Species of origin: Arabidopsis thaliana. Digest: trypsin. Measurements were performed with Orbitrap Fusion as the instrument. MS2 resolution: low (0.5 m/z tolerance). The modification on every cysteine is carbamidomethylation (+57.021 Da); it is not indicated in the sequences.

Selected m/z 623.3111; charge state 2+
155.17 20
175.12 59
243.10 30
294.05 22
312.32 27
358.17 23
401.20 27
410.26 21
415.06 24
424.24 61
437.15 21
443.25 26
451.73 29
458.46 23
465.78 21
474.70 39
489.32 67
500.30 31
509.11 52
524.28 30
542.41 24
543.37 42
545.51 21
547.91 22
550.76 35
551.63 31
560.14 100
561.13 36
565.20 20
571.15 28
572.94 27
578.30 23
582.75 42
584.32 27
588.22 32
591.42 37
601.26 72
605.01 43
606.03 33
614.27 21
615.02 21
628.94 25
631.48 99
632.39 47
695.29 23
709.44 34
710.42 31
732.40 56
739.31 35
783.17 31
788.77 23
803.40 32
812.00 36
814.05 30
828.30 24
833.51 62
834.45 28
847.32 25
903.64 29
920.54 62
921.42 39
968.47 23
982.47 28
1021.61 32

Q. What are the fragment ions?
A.
- 175.12: y1 +R
- 312.32: y2 +H
- 803.40: y7
- 443.25: b4
- 847.32: b8
- 294.05: y2-H2O
- 500.30: y4 or b5
- 614.27: precursor-H2O++

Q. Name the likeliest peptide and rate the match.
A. KAGWGVM(+15.99)TSHR (prob. 95%)